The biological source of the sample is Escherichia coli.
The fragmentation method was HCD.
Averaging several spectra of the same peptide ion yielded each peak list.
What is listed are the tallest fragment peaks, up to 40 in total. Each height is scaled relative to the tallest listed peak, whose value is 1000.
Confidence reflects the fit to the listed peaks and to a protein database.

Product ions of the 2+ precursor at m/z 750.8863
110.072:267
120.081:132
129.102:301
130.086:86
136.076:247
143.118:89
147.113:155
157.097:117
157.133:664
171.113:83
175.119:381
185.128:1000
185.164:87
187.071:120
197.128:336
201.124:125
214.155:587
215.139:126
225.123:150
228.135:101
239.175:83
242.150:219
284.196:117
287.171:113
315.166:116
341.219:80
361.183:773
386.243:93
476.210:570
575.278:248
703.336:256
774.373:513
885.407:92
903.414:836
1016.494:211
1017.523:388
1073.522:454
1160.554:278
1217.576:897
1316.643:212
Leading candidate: ALVGSGIEAQVN[+0.9840]GER (0.99)
Share of listed intensity explained: 73%
Protein: Zinc/cadmium/lead-transporting P-type ATPase (zntA, P37617)
Protein positions: 500-514
Order taken from the database: A1-L2, G13-E14
Fragment annotation: 129.10: VG-CO internal | 143.12: GI-CO internal | 157.10: VG internal | 157.13: a_2 | 171.11: GI internal | 175.12: y_1 | 185.13: b_2 | 187.07: GE internal | 228.14: QV internal | 284.20: b_3 | 315.17: GSGI internal | 341.22: b_4 | 361.18: y_3 | 476.21: y_4 | 575.28: y_5 | 703.34: y_6 | 774.37: y_7 | 885.41: y_8-H2O | 903.41: y_8 | 1016.49: y_9 | 1073.52: y_10 | 1160.55: y_11 | 1217.58: y_12 | 1316.64: y_13